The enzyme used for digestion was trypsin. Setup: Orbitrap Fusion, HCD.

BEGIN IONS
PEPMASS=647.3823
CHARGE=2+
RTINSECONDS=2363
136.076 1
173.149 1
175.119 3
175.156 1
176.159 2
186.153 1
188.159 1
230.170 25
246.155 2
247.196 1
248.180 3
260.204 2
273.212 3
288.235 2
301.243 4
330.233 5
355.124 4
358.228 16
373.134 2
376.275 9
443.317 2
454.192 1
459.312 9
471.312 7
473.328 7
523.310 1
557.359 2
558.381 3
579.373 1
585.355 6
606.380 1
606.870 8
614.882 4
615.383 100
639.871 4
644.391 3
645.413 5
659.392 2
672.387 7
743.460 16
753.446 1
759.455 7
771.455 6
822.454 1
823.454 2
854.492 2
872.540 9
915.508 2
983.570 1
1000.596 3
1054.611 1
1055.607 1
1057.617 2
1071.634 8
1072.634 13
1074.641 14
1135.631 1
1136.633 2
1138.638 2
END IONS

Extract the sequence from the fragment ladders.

Precursor (2+) at m/z 647.3823: neutral mass 1292.750 Da.

y ladder from the C-terminus, baseline water + proton = 19.018:
y1 376.275: +357.257 = K(+229.16)
y2 523.310: +147.035 = M(+15.99)
y 823.454: +300.144 = residues not identified by this step
From the end of the y ladder to the whole peptide (MH+): 470.30 = a gap that could be L/I + Q, after taking off the terminal +229.16

b series, reading in from the N-terminus, initial value a proton (1.007):
b1 358.228: +357.221 = Q with the terminal +229.16
b2 471.312: +113.084 = L/I
b3 585.355: +114.043 = N
b4 672.387: +87.032 = S
b5 771.455: +99.068 = V
Gap between the last b ion and the whole peptide (MH+, less water): 504.29 = a gap that could be K(+229.16) + M(+15.99)

The peptide (tmt)-QLNSVM(ox)K(tmt) is the match, with a theoretical mass of 1292.753 Da. The ladders do not distinguish L from I.

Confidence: firm, 99%
Peak identities:
m/z 230.170: whole tag
m/z 330.233: a1
m/z 358.228: b1
m/z 376.275: y1
m/z 443.317: a2
m/z 459.312: y2-CH4SO
m/z 471.312: b2
m/z 523.310: y2
m/z 557.359: a3
m/z 558.381: y3-CH4SO
m/z 585.355: b3
m/z 615.383: precursor-CH4SO 2+
m/z 644.391: a4
m/z 645.413: y4-CH4SO
m/z 672.387: b4
m/z 743.460: a5
m/z 753.446: b5-H2O
m/z 759.455: y5-CH4SO
m/z 771.455: b5
m/z 823.454: y5
m/z 854.492: b6-CH4SO
m/z 872.540: y6-CH4SO